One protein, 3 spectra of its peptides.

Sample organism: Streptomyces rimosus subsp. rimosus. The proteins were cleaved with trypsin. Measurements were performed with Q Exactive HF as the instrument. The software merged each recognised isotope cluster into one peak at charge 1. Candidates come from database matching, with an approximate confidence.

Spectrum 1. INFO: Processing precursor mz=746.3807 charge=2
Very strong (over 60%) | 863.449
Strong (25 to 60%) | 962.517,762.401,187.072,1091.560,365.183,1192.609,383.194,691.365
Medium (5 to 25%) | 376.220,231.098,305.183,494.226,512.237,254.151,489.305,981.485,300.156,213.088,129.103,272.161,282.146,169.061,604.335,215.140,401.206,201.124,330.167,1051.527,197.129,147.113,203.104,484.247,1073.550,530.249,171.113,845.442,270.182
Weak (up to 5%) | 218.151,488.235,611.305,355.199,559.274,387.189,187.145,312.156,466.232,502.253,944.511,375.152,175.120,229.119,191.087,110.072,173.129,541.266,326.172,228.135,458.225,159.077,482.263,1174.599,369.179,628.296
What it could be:
#1 EGLTEVTASDIASAK: confident, 99%
Annotated peaks:
  147.113 y1
  218.151 y2
  305.183 y3
  376.220 y4
  489.305 y5
  604.335 y6
  691.365 y7
  762.401 y8
  863.449 y9
  962.517 y10
  1091.560 y11
  1192.609 y12
  187.072 b2
  300.156 b3
  401.206 b4
  530.249 b5
  129.103 y1-H2O
  201.124 y2-NH3
  845.442 y9-H2O
  944.511 y10-H2O
  1073.550 y11-H2O
  1174.599 y12-H2O
  169.061 b2-H2O
  282.146 b3-H2O
  383.194 b4-H2O
  512.237 b5-H2O
  611.305 b6-H2O
  159.077 a2
  272.161 a3
  502.253 a5
  171.113 int. GL
  187.145 int. LT-CO
  197.129 int. LT-H2O
  203.104 int. TE-CO
  213.088 int. TE-H2O
  215.140 int. LT
  229.119 int. EV
  231.098 int. TE
  312.156 int. TEV-H2O
  330.167 int. TEV
  375.152 int. TASD
  387.189 int. ASDI

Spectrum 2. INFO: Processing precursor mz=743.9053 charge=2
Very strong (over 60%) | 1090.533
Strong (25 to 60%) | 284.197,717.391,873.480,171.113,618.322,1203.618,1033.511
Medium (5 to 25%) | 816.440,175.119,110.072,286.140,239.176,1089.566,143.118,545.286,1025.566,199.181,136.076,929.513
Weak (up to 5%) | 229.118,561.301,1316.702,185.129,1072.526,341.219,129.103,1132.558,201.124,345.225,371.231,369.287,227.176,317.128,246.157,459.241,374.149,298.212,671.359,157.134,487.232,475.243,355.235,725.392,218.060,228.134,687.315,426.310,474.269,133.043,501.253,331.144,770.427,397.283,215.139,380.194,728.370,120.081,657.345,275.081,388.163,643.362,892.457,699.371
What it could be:
#1 VALLGC[+57.0215]GVVGSEVAR: confident, 99%
Annotated peaks:
  175.119 y1
  246.157 y2
  345.225 y3
  474.269 y4
  561.301 y5
  618.322 y6
  717.391 y7
  873.480 y9
  1033.511 y10
  1090.533 y11
  1203.618 y12
  1316.702 y13
  171.113 b2
  284.197 b3
  397.283 b4
  671.359 b7
  770.427 b8
  1072.526 y11-H2O
  143.118 a2
  369.287 a4
  643.362 a7
  157.134 int. AL-CO
  185.129 int. AL
  199.181 int. LL-CO
  201.124 int. EV-CO
  218.060 int. GC[+57.0215]
  227.176 int. LL
  229.118 int. EV
  275.081 int. GC[+57.0215]G
  298.212 int. ALL
  317.128 int. C[+57.0215]GV
  331.144 int. LGC[+57.0215]
  355.235 int. ALLG
  374.149 int. GC[+57.0215]GV
  388.163 int. LGC[+57.0215]G
  133.043 C(cam) immonium

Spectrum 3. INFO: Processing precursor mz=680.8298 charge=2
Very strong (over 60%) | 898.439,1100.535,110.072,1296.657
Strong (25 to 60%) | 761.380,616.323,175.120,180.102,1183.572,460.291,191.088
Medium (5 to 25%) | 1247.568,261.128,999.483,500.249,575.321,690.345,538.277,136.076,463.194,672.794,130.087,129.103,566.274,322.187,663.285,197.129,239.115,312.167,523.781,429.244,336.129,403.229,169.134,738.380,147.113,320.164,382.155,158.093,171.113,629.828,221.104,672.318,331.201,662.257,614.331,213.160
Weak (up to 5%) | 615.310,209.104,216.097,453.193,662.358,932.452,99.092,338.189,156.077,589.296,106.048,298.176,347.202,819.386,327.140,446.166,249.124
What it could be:
#1 IM[+15.9949]TTHADDLTAR: confident, 99%
Annotated peaks:
  175.120 y1
  347.202 y3
  460.291 y4
  575.321 y5
  690.345 y6
  761.380 y7
  898.439 y8
  999.483 y9
  500.249 y9²⁺
  1100.535 y10
  1247.568 y11
  261.128 b2
  158.093 y1-NH3
  1183.572 y11-CH4SO
  197.129 b2-CH4SO
  298.176 b3-CH4SO
  672.318 p-NH3²⁺
  209.104 int. HA
  221.104 int. TH-H2O
  239.115 int. TH
  110.072 H immonium

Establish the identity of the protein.
Homoserine dehydrogenase (hom, A0ABY3YYX2).

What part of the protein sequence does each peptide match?
VALLGCGVVGSEVAR (8-22), IMTTHADDLTAR (23-34), EGLTEVTASDIASAK (227-241).

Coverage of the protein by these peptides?
They cover 42 of 441 residues (10%).